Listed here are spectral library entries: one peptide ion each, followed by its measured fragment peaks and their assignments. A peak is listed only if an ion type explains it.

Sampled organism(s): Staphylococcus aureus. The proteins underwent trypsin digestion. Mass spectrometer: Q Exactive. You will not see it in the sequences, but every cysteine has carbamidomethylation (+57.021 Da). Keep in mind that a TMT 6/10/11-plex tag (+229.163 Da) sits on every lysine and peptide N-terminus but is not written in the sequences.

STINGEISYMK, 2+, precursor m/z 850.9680
productMz=230.170 rel=100 id=intact tag;
productMz=831.440 rel=70 id=b6;
productMz=757.411 rel=56 id=y4;
productMz=418.249 rel=55 id=b2;
productMz=376.275 rel=55 id=y1;
productMz=507.316 rel=38 id=y2;
productMz=1170.602 rel=35 id=y8;
productMz=317.202 rel=33 id=b1;
productMz=944.524 rel=33 id=b7;
productMz=870.495 rel=33 id=y5;
productMz=531.333 rel=30 id=b3;
productMz=645.376 rel=29 id=b4;
productMz=670.379 rel=27 id=y3;
productMz=1056.558 rel=27 id=y7;
productMz=1031.556 rel=26 id=b8;
productMz=503.338 rel=19 id=a3;
productMz=803.445 rel=19 id=a6;
productMz=1194.619 rel=16 id=b9;
productMz=702.397 rel=15 id=b5;
productMz=390.254 rel=14 id=a2;
productMz=1325.659 rel=13 id=b10;
productMz=1283.685 rel=12 id=y9;
productMz=1384.733 rel=12 id=y10;
productMz=1176.609 rel=12 id=b9-H2O;
productMz=289.207 rel=12 id=a1;
productMz=1013.552 rel=9 id=b8-H2O;
productMz=999.537 rel=8 id=y6;
productMz=916.530 rel=8 id=a7;
productMz=400.239 rel=8 id=b2-H2O;
productMz=136.076 rel=7 id=immonium Y;
productMz=1153.575 rel=7 id=y8-NH3;
productMz=1166.625 rel=6 id=a9;
productMz=617.381 rel=6 id=a4;
productMz=513.323 rel=5 id=b3-H2O;
productMz=301.114 rel=4 id=NGE internal;
productMz=1003.562 rel=3 id=a8;
productMz=813.429 rel=3 id=b6-H2O;
productMz=739.400 rel=3 id=y4-H2O;
productMz=414.198 rel=3 id=INGE internal;
productMz=1152.593 rel=2 id=y8-H2O;
productMz=981.525 rel=2 id=y6-H2O
Reliability: 99%

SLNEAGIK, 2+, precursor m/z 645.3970
productMz=230.170 rel=100 id=intact tag;
productMz=376.276 rel=34 id=y1;
productMz=673.372 rel=12 id=b4;
productMz=317.202 rel=12 id=b1;
productMz=801.430 rel=11 id=b6;
productMz=617.416 rel=11 id=y4;
productMz=546.381 rel=10 id=y3;
productMz=744.408 rel=8 id=b5;
productMz=544.330 rel=8 id=b3;
productMz=860.504 rel=8 id=y6;
productMz=430.286 rel=7 id=b2;
productMz=973.589 rel=5 id=y7;
productMz=914.515 rel=5 id=b7;
productMz=489.360 rel=5 id=y2;
productMz=746.463 rel=4 id=y5;
productMz=289.208 rel=4 id=a1;
productMz=402.292 rel=3 id=a2;
productMz=886.520 rel=3 id=a7
Reliability: 99%

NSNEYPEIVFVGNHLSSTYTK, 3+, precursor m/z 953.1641
productMz=837.393 rel=100 id=b5;
productMz=915.499 rel=83 id=y6;
productMz=1063.489 rel=72 id=b7;
productMz=110.071 rel=51 id=immonium H;
productMz=674.330 rel=50 id=b4;
productMz=1176.572 rel=47 id=b8;
productMz=1028.582 rel=39 id=y7;
productMz=1275.641 rel=37 id=b9;
productMz=828.466 rel=29 id=y5;
productMz=227.102 rel=27 id=PE internal;
productMz=230.170 rel=27 id=intact tag;
productMz=477.323 rel=24 id=y2;
productMz=376.275 rel=22 id=y1;
productMz=640.388 rel=21 id=y3;
productMz=741.433 rel=19 id=y4;
productMz=1336.704 rel=17 id=y10;
productMz=1165.640 rel=16 id=y8;
productMz=120.081 rel=16 id=immonium F;
productMz=340.186 rel=15 id=PEI internal;
productMz=136.076 rel=14 id=immonium Y;
productMz=1422.708 rel=14 id=b10;
productMz=809.397 rel=11 id=a5;
productMz=934.445 rel=9 id=b6;
productMz=251.150 rel=9 id=HL internal;
productMz=309.130 rel=9 id=GNH internal;
productMz=344.213 rel=9 id=b1;
productMz=1582.840 rel=9 id=y12;
productMz=545.288 rel=8 id=b3;
productMz=646.335 rel=8 id=a4;
productMz=1435.773 rel=8 id=y11;
productMz=1692.845 rel=8 id=b13;
productMz=1521.778 rel=8 id=b11;
productMz=223.155 rel=7 id=HL-CO internal;
productMz=252.109 rel=6 id=NH internal;
productMz=1148.576 rel=6 id=a8;
productMz=219.149 rel=6 id=VF-CO internal;
productMz=431.245 rel=5 id=b2;
productMz=247.144 rel=5 id=VF internal;
productMz=439.255 rel=5 id=PEIV internal;
productMz=199.107 rel=5 id=PE-CO internal;
productMz=1035.493 rel=5 id=a7;
productMz=1319.682 rel=5 id=y10-NH3;
productMz=527.272 rel=4 id=b3-H2O;
productMz=1279.684 rel=4 id=y9;
productMz=1681.908 rel=4 id=y13;
productMz=1010.575 rel=3 id=y7-H2O;
productMz=224.114 rel=3 id=NH-CO internal;
productMz=1578.796 rel=3 id=b12;
productMz=422.214 rel=3 id=GNHL internal;
productMz=1565.814 rel=3 id=y12-NH3;
productMz=1046.464 rel=3 id=b7-NH3
Reliability: 99%